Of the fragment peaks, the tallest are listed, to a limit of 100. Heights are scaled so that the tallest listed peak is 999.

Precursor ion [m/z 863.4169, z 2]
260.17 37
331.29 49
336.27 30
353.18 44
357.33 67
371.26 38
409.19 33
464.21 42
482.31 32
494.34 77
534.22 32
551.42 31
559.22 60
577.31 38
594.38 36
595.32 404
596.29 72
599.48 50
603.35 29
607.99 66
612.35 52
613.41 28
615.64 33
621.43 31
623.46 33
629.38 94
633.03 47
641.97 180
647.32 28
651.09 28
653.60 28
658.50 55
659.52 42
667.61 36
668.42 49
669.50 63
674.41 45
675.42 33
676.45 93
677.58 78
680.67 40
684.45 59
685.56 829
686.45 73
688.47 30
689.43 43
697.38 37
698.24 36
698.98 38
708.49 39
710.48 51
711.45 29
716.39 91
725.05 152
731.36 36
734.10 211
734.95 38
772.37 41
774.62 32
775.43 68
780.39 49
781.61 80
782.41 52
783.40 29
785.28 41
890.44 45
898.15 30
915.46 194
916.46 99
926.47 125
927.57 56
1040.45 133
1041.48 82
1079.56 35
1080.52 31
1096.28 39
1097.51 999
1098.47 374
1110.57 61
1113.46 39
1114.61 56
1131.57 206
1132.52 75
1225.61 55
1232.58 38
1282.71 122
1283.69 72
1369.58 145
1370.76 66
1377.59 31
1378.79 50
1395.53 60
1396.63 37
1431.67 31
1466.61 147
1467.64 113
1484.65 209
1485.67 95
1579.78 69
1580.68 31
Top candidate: LQDSK(cam)GNDTDTYALK
Conf.: 75%
Could also be: something unlisted 25%
Matched peaks: 260.17 = y2, 331.29 = y3, 357.33 = b3, 494.34 = y4, 577.31 = y5-18, 595.32 = y5, 596.29 = y5+i, 612.35 = b5-17, 629.38 = b5, 641.97 = y11^2, 668.42 = b6-18, 676.45 = y12-18^2, 685.56 = y12^2, 710.48 = y6, 711.45 = y6+i, 725.05 = b13-18^2, 734.10 = b13^2 or y13-18^2, 772.37 = a7, 915.46 = b8, 916.46 = b8+i, 926.47 = y8, 927.57 = y8+i, 1040.45 = y9, 1041.48 = y9+i, 1079.56 = y10-18, 1097.51 = y10, 1098.47 = y10+i, 1113.46 = b10-18, 1131.57 = b10, 1132.52 = b10+i, 1232.58 = b11, 1282.71 = y11, 1283.69 = y11+i, 1369.58 = y12, 1370.76 = y12+i, 1377.59 = b12-18, 1395.53 = b12, 1396.63 = b12+i, 1466.61 = b13, 1484.65 = y13, 1485.67 = y13+i, 1579.78 = b14, 1580.68 = b14+i

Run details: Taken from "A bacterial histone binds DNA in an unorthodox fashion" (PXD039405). The sample: organism: Bdellovibrio bacteriovorus; material: cells; extract: sucrose gradient top fraction (soluble cytosolic proteins); method: LTQ Orbitrap Velos, CID, 120 min stepped gradient. For digestion, trypsin was used. Precursors were fragmented using CID. Fragments were measured at unit resolution, so match them within 0.5 m/z.